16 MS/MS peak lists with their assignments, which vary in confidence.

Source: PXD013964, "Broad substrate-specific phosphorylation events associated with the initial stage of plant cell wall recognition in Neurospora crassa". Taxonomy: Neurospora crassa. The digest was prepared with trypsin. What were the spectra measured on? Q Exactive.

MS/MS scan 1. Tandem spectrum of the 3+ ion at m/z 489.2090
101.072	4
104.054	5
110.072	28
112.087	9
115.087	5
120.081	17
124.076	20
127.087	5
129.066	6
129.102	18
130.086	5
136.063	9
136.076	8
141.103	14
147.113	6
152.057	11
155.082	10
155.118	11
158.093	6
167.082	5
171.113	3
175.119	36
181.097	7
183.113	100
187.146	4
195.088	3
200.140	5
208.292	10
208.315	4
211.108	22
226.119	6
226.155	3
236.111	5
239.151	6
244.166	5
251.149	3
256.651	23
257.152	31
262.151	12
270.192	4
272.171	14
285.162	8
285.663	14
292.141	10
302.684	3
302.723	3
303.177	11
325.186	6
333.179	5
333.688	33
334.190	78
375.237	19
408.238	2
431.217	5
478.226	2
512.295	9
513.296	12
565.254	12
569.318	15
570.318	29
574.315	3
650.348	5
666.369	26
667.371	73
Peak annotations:
immonium Y 136.076
y1 175.119
b4^2 285.162
b5^2 333.688
b4 569.318
b5 666.369
Leading candidate: QQRRPY[Phospho]SS[Phospho]QR (0.35) or QQRRPYS[Phospho]S[Phospho]QR (0.30) or QQRRPY[Phospho]S[Phospho]SQR (0.25)
Positional isomers that this scan does not fully resolve.
Organism: Neurospora crassa
Observed mass: 1464.605 Da

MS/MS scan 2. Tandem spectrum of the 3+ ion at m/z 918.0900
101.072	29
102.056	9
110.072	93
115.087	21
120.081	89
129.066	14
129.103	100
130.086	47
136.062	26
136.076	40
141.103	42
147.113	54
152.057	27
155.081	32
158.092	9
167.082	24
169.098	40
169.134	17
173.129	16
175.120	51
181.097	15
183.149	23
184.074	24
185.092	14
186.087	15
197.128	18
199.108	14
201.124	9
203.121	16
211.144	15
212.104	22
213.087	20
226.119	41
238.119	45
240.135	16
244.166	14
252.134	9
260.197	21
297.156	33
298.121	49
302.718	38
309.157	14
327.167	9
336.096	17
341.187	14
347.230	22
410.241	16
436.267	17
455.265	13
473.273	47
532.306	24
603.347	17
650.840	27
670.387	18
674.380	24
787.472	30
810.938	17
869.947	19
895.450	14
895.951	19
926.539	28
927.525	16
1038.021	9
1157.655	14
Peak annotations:
immonium Q 101.072
immonium E 102.056
immonium H 110.072
y1-18 129.103
y1-17 130.086
a2 141.103
y1 147.113
b2 169.098
y4-17^2 201.124
b3-98 238.119
y2 260.197
internal PQT-18 309.157
internal PQT 327.167
b3 336.096
y3 347.230
y5 532.306
y6 603.347
y7 674.380
y8 787.472
y15^2 810.938
y19^2 1038.021
y11 1157.655
Leading candidate: APS[Phospho]PMNGEHMPQTHEQLLAANASLK (0.99)
Mods: phosphorylation on S3
Calculated mass: 2751.2510 Da
Cleavages seen: 12 of 24
Organism: Neurospora crassa
Observed mass: 2751.248 Da

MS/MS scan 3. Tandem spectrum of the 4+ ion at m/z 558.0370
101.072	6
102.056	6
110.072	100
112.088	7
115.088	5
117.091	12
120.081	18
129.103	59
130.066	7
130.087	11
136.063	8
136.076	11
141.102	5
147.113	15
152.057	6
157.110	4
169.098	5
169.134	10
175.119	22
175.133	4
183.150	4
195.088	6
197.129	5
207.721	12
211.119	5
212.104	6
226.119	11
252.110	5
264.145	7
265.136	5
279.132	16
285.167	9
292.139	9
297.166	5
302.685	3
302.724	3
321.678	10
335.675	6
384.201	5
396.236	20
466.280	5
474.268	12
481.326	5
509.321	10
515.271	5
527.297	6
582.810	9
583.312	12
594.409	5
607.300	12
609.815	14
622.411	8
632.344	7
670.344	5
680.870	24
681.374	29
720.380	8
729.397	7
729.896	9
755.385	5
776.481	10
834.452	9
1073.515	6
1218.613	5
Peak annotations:
immonium H 110.072
immonium R-17 112.088
immonium F 120.081
y1-18 129.103
y1-17 130.087
y1 147.113
b2-17 211.119
internal PGH 292.139
b3-98 297.166
b4-98 396.236
b5-98 509.321
internal PNFR 515.271
b5 607.300
y11^2 609.815
b6-98 622.411
b6 720.380
y14^2 755.385
b8-98 776.481
y11 1218.613
Leading candidate: ARS[Phospho]VLLPGHPNFRPTSASNK (0.90)
Mods: phosphorylation on S3
Calculated mass: 2228.1215 Da
Cleavages seen: 4 of 19
Organism: Neurospora crassa
Observed mass: 2228.119 Da

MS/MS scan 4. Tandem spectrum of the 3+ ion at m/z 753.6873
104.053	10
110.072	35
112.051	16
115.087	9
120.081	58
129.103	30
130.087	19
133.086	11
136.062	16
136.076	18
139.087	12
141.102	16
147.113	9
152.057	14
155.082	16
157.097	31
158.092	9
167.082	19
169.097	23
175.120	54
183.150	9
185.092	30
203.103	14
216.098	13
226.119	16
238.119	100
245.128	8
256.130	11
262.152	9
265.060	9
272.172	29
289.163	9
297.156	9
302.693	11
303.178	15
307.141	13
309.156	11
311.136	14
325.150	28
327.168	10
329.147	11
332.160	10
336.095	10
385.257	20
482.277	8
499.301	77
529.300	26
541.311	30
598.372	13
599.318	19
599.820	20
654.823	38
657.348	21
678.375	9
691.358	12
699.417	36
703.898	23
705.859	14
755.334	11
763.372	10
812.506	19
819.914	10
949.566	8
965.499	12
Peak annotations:
immonium H 110.072
y1-17 158.092
b2-98 167.082
y1 175.120
b3-98 238.119
internal PAS 256.130
b2 265.060
y3 289.163
b4-98 325.150
b3 336.095
y5-17 482.277
y5 499.301
y6 598.372
y7 699.417
y8 812.506
y16^2 819.914
y9 949.566
Leading candidate: S[Phospho]PASPTDASSNTNHLTVPIGGR (0.55) or SPAS[Phospho]PTDASSNTNHLTVPIGGR (0.40)
Positional isomers that this scan does not fully resolve.
Organism: Neurospora crassa
Observed mass: 2258.040 Da

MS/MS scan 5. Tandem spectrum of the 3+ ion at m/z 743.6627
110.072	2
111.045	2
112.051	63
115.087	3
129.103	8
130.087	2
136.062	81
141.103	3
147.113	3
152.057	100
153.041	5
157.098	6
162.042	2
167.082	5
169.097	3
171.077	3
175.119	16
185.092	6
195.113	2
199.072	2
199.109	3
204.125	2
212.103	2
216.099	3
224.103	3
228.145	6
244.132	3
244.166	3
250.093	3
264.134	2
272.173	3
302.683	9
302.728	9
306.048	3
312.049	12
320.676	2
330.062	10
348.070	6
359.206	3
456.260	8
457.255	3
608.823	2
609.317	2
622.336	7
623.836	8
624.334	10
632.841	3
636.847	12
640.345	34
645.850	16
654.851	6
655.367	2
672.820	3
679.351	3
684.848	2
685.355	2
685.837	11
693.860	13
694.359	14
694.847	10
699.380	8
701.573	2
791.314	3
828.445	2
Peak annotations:
y1 175.119
b2 228.145
y6^2 320.676
y3 359.206
y4 456.260
b4 457.255
y6-18 622.336
y6 640.345
Leading candidate: RATQQGS[Phospho]PTSTS[Phospho]GAVPSPPSR (0.30) or RATQQGS[Phospho]PTST[Phospho]SGAVPSPPSR (0.20) or RATQQGS[Phospho]PTS[Phospho]TSGAVPSPPSR (0.15) or RATQQGS[Phospho]PT[Phospho]STSGAVPSPPSR (0.05) or another sequence or form (0.30)
Positional isomers that this scan does not fully resolve.
Observed mass: 2227.966 Da

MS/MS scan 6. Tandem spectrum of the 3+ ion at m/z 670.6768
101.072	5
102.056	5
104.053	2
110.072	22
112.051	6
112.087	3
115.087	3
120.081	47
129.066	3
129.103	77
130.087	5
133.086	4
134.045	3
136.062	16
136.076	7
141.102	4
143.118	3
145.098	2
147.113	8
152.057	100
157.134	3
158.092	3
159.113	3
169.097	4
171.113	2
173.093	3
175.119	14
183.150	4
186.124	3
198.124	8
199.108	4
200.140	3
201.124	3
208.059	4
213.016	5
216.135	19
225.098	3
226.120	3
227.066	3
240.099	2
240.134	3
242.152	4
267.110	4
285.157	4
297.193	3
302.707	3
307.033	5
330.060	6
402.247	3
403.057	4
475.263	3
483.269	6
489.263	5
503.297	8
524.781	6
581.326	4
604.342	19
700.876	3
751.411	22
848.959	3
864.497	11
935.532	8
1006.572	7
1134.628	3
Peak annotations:
immonium Q 101.072
immonium E 102.056
immonium H 110.072
immonium R-17 112.087
immonium F 120.081
y1-17 158.092
y1 175.119
b2-18 198.124
b2-17 199.108
b2 216.135
b3-98 285.157
y3 402.247
b9-98^2 489.263
y4 503.297
b10-98^2 524.781
b11-98^2 581.326
y5 604.342
y12^2 700.876
y6 751.411
y15-98^2 848.959
y7 864.497
y8 935.532
y9 1006.572
y10 1134.628
Leading candidate: SKS[Phospho]KVHEQAALFTTLNR (0.90) or S[Phospho]KSKVHEQAALFTTLNR (0.05)
Positional isomers that this scan does not fully resolve.
Mods: phosphorylation on S3
Calculated mass: 2009.0095 Da
Cleavages seen: 11 of 16
Organism: Neurospora crassa
Observed mass: 2009.009 Da

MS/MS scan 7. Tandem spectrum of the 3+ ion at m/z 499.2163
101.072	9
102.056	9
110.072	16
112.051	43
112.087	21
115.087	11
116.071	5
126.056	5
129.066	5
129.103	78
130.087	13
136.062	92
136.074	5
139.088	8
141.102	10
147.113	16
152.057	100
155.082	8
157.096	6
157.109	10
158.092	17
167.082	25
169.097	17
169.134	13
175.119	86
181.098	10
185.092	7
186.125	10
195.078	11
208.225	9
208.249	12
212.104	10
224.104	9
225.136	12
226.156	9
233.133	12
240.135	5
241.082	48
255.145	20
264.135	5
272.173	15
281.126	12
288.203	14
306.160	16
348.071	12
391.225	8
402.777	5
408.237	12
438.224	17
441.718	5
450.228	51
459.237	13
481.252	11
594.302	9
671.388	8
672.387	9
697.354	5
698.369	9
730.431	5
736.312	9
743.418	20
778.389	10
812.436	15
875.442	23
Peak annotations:
immonium Q 101.072
immonium E 102.056
immonium R-17 112.087
y1-18 157.109
y1-17 158.092
y1 175.119
y7^2 438.224
y6 778.389
y7 875.442
Leading candidate: NGAS[Phospho]PNPSEQMKR (0.90)
Mods: phosphorylation on S4
Calculated mass: 1494.6286 Da
Cleavages seen: 3 of 12
Organism: Neurospora crassa
Observed mass: 1494.627 Da

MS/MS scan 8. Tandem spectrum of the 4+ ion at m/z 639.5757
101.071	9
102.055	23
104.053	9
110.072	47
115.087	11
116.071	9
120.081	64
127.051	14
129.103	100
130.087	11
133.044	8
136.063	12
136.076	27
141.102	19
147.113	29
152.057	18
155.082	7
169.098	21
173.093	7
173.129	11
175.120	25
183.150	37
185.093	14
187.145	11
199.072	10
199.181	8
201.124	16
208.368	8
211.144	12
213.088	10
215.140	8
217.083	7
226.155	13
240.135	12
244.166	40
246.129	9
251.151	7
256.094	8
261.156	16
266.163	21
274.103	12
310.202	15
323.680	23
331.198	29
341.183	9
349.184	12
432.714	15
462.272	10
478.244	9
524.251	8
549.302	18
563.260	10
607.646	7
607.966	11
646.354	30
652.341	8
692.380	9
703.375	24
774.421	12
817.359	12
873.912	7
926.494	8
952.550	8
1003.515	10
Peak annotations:
immonium Q 101.071
immonium E 102.055
immonium H 110.072
y1-18 129.103
y1-17 130.087
y1 147.113
y2-18 226.155
y2 244.166
b3-18 256.094
b3 274.103
y3 331.198
internal KPD 341.183
b8^2 432.714
internal HKPD 478.244
b5 524.251
b6 652.341
y13-98^2 692.380
y9-98 926.494
Leading candidate: GDTIHKPDPLSLEKADT[Phospho]QVVSPK (0.65) or GDTIHKPDPLS[Phospho]LEKADTQVVSPK (0.15) or GDTIHKPDPLSLEKADTQVVS[Phospho]PK (0.10)
Positional isomers that this scan does not fully resolve.
Organism: Neurospora crassa
Observed mass: 2554.274 Da

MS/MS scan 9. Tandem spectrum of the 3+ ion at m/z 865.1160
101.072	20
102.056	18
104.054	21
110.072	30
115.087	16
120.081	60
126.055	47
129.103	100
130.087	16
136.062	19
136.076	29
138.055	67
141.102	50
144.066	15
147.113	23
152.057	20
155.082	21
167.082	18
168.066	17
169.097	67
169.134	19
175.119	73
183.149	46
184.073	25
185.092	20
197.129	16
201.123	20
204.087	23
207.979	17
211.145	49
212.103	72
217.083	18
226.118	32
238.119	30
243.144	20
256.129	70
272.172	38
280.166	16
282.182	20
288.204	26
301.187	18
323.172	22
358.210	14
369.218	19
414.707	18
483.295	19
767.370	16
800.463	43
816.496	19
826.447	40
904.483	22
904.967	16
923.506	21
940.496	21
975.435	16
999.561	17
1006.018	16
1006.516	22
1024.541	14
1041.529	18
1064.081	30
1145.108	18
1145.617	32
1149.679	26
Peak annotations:
immonium Y 136.076
y1 175.119
a2 183.149
b2 211.145
y5-18^2 243.144
b3 282.182
b4 369.218
y8 800.463
y18-98^2 923.506
y21-98^2 1064.081
Leading candidate: IPASPAISTSALYSPRT[Phospho]PLSAASVR (0.40) or IPASPAISTSALYS[Phospho]PRTPLSAASVR (0.30) or IPASPAIS[Phospho]TSALYSPRTPLSAASVR (0.05) or IPASPAISTS[Phospho]ALYSPRTPLSAASVR (0.05) or another sequence or form (0.20)
Positional isomers that this scan does not fully resolve.
Organism: Neurospora crassa
Observed mass: 2592.326 Da

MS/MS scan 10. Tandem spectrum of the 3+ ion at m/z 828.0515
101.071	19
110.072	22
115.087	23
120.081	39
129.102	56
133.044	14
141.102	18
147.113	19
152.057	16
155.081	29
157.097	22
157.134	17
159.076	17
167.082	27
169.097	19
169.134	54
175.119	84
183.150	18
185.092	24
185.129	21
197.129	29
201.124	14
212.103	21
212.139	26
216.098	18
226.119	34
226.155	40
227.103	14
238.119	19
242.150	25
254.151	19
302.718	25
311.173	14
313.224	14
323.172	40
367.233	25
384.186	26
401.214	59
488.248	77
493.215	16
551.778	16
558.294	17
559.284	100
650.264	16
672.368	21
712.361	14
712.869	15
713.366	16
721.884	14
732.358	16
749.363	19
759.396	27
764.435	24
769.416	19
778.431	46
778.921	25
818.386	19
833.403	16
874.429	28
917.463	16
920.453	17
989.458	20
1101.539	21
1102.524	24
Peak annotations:
immonium Q 101.071
y1 175.119
internal GPV 254.151
b4 367.233
y3-17 384.186
y3 401.214
y4 488.248
y5 559.284
y6 672.368
y7 759.396
y8 874.429
y9 989.458
Leading candidate: IGPVLQSVATASSDS[Phospho]DDSIASPER (0.35) or IGPVLQSVATASS[Phospho]DSDDSIASPER (0.20) or IGPVLQSVATAS[Phospho]SDSDDSIASPER (0.15) or IGPVLQS[Phospho]VATASSDSDDSIASPER (0.10) or another sequence or form (0.20)
Positional isomers that this scan does not fully resolve.
Organism: Neurospora crassa
Observed mass: 2481.133 Da

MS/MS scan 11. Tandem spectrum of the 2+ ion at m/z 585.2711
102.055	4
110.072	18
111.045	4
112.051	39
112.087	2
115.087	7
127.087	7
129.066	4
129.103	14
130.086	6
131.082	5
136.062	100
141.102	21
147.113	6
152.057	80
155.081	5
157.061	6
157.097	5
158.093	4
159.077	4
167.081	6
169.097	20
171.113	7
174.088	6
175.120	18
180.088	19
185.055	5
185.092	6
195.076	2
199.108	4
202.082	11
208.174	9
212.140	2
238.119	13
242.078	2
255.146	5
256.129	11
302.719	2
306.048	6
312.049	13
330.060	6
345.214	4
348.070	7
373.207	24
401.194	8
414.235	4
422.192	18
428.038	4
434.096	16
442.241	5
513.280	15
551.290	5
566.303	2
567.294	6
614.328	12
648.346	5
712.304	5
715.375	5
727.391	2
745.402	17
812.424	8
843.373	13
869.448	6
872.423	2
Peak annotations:
immonium H 110.072
y1-18 129.103
y1-17 130.086
a2 131.082
y1 147.113
b2 159.077
b3-18 238.119
b3 256.129
y3 345.214
y7-98^2 373.207
y4-98 414.235
y7^2 422.192
y5-98 551.290
y6-98 648.346
y7-98 745.402
y7 843.373
Leading candidate: ASPAPPHS[Phospho]PTK (0.99)
Mods: phosphorylation on S8
Calculated mass: 1168.5278 Da
Cleavages seen: 5 of 10
Organism: Neurospora crassa
Observed mass: 1168.528 Da

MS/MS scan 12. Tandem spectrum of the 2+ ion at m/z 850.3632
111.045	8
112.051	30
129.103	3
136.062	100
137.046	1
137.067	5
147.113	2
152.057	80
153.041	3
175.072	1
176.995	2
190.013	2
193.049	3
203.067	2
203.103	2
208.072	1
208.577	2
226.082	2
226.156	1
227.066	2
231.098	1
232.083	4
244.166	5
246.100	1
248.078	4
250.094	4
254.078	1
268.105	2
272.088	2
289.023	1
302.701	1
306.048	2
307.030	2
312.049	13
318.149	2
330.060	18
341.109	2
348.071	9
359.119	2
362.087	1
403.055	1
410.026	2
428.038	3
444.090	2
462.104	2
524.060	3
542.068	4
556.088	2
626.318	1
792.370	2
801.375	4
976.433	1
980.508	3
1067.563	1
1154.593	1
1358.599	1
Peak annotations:
y1-18 129.103
y1 147.113
a2 175.072
b2 203.067
y2-18 226.156
y2 244.166
b3-18 272.088
b4-18 359.119
y6-98 626.318
parent-98^2 801.375
b10 976.433
y9-98 980.508
y10-98 1067.563
y11-98 1154.593
b14-98 1358.599
Leading candidate: DSSSASSPTRPSES[Phospho]PK (0.70) or DSSSASSPTRPS[Phospho]ESPK (0.20)
Positional isomers that this scan does not fully resolve.
Organism: Neurospora crassa
Observed mass: 1698.712 Da

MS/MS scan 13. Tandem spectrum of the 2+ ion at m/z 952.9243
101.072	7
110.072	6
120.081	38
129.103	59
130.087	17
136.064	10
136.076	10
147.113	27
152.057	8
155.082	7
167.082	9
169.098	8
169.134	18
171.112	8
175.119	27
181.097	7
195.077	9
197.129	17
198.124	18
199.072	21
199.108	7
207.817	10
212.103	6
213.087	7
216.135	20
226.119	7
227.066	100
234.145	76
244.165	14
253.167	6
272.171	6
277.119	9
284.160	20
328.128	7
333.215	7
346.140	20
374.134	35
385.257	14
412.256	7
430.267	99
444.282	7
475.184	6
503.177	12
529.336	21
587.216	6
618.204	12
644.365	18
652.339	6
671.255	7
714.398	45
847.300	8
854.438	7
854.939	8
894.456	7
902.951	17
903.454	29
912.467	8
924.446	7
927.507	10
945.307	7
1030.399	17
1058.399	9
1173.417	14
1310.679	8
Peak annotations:
y1 175.119
y3 385.257
b10-18^2 587.216
y6 714.398
y8 927.507
b10-18 1173.417
y12-98 1310.679
Leading candidate: S[Phospho]NSKS[Phospho]NSINVPMTPIR (0.45) or S[Phospho]NSKSNS[Phospho]INVPMTPIR (0.35) or another sequence or form (0.20)
Positional isomers that this scan does not fully resolve.
Observed mass: 1903.834 Da

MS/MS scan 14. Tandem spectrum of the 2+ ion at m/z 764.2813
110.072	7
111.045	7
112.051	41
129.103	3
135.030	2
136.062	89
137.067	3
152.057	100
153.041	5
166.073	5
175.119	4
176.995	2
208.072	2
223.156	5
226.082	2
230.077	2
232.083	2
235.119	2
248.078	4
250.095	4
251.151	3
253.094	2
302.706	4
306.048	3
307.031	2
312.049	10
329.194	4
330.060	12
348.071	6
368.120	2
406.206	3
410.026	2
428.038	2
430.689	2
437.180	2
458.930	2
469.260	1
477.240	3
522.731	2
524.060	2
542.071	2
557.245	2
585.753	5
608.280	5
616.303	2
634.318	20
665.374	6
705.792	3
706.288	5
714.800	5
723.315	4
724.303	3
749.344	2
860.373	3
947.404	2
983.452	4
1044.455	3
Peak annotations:
y1 175.119
y4 406.206
y9 749.344
Leading candidate: ASAS[Phospho]TS[Phospho]GGAAGSGSSGR (0.15) or ASAS[Phospho]T[Phospho]SGGAAGSGSSGR (0.10) or AS[Phospho]ASTS[Phospho]GGAAGSGSSGR (0.05) or ASAST[Phospho]S[Phospho]GGAAGSGSSGR (0.05) or another sequence or form (0.65)
Positional isomers that this scan does not fully resolve.
Observed mass: 1526.548 Da

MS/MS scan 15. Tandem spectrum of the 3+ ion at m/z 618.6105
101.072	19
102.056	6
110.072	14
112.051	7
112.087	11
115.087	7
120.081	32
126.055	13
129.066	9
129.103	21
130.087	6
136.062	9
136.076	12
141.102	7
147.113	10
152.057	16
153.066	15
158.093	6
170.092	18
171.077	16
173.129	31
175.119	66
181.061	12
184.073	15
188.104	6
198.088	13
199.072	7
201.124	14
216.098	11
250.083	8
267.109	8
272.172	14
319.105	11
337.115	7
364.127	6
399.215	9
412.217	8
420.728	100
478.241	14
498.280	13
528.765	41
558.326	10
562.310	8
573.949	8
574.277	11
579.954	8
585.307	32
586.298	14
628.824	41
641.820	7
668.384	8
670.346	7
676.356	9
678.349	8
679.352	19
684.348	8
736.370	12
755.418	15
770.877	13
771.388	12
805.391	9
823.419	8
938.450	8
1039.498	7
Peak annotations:
a1 101.072
immonium R-17 112.087
immonium F 120.081
y1-17 158.093
internal SL-28 173.129
y1 175.119
a2 188.104
b2-18 198.088
b2-17 199.072
internal SL 201.124
b2 216.098
y6-17^2 412.217
y6^2 420.728
y7^2 478.241
y8^2 528.765
y4-17 562.310
y9^2 585.307
y10^2 628.824
y11-18^2 670.346
y5-17 676.356
y11^2 679.352
y12^2 736.370
y13-98^2 770.877
y6-17 823.419
y7-17 938.450
y8-17 1039.498
Leading candidate: QSS[Phospho]NTSLTDFNTFRR (0.98)
Mods: phosphorylation on S3
Calculated mass: 1852.8105 Da
Cleavages seen: 9 of 14
Organism: Neurospora crassa
Observed mass: 1852.810 Da

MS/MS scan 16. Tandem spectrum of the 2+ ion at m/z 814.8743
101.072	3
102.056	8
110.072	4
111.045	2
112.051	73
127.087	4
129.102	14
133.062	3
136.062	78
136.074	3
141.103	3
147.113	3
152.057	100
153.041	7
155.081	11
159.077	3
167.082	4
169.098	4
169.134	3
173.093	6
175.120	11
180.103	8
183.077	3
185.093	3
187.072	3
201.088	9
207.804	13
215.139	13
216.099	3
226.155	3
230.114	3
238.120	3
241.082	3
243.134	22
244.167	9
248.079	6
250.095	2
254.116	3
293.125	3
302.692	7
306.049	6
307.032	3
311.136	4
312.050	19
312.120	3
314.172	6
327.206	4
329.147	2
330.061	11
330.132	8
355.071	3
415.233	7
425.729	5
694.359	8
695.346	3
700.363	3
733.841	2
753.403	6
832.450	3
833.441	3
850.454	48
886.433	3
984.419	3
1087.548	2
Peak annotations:
a2 127.087
b2 155.081
y1 175.120
b4-18 311.136
b4 329.147
y9^2 425.729
y8 753.403
y9-17 833.441
y9 850.454
Leading candidate: GPSSPSS[Phospho]VPPGGPNVGR (0.55) or GPSSPS[Phospho]SVPPGGPNVGR (0.20) or GPSS[Phospho]PSSVPPGGPNVGR (0.10) or another sequence or form (0.15)
Positional isomers that this scan does not fully resolve.
Organism: Neurospora crassa
Observed mass: 1627.734 Da